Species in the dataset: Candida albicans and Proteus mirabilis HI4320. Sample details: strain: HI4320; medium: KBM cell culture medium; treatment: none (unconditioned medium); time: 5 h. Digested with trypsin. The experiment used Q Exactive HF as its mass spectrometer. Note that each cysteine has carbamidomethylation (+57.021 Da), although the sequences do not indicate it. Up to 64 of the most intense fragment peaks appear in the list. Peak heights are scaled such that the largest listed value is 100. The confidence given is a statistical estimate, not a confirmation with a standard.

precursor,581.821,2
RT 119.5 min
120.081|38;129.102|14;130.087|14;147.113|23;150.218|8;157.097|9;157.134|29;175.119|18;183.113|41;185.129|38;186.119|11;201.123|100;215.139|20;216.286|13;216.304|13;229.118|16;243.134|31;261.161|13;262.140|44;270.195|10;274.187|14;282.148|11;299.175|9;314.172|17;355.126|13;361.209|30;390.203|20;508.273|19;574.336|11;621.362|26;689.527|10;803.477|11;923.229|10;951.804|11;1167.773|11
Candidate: EVALELFVDK, probability 0.99
Theoretical neutral mass: 1161.6281 Da
Explained intensity: 69%
Bonds covered: 6 of 9
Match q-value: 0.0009
From protein: Aminopeptidase N (pepN, B4EVC1)
Precursor neutral mass: 1161.627 Da
Stretches of unproven order: E1-V2, A3-E5
Peak labels: 201.123 a(2) | 262.140 y(2) | 185.129 int AL | 120.081 imm F | 243.134 int LE | 361.209 y(3) | 157.134 int AL-CO | 621.362 y(5) | 147.113 y(1) | 390.203 int ELF | 215.139 int LE-CO | 508.273 y(4) | 314.172 int ALE | 229.118 b(2) | 130.087 y(1)-NH3 | 129.102 y(1)-H2O | 261.161 int LF | 282.148 b(3)-H2O